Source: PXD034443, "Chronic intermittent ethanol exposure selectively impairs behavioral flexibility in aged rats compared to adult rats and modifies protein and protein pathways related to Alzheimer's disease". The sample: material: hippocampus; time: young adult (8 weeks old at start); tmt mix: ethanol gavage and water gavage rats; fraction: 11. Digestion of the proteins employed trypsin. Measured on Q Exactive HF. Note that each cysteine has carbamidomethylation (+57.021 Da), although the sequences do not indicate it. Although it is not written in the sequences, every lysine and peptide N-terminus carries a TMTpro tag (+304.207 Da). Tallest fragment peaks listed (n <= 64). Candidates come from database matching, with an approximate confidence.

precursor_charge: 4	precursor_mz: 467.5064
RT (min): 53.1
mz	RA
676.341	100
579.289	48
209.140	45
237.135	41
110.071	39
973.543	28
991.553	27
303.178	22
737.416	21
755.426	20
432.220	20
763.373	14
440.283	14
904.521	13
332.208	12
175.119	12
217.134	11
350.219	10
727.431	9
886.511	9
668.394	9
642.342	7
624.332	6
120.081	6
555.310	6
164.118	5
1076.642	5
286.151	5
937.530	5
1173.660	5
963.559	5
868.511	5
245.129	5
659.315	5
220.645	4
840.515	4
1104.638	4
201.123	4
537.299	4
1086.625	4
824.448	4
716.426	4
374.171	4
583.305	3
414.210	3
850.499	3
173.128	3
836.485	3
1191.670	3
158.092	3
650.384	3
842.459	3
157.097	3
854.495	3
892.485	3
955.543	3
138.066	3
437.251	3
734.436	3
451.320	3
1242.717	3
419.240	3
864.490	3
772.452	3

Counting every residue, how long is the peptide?
Number of residues: 13.

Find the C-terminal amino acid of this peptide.
Arginine [R].

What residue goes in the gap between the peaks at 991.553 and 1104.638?
gap=113.085; residue=leucine or isoleucine (L/I); residue mass=113.084

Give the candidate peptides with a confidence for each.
{"HVISYSLSPFEQR": "confident, 99%"}

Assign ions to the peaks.
110.071 (imm(H)); 120.081 (imm(F)); 158.092 (y1-NH3); 173.128 (IS-CO internal); 175.119 (y1); 201.123 (IS internal); 217.134 (PF-CO internal); 245.129 (PF internal); 286.151 (y2-NH3); 303.178 (y2); 374.171 (PFE internal); 414.210 (y3-H2O); 432.220 (y3); 579.289 (y4); 659.315 (y5-NH3); 676.341 (y5); 763.373 (y6); 886.511 (b5-H2O); 904.521 (b5); 963.559 (a6); 973.543 (b6-H2O); 991.553 (b6); 1076.642 (a7); 1086.625 (b7-H2O); 1104.638 (b7); 1173.660 (b8-H2O); 1191.670 (b8)

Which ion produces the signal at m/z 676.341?
mz=676.341; ion=y5; description=the last 5 residues (PFEQR), charge 1+

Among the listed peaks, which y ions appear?
y1, y2, y3, y4, y5 and y6.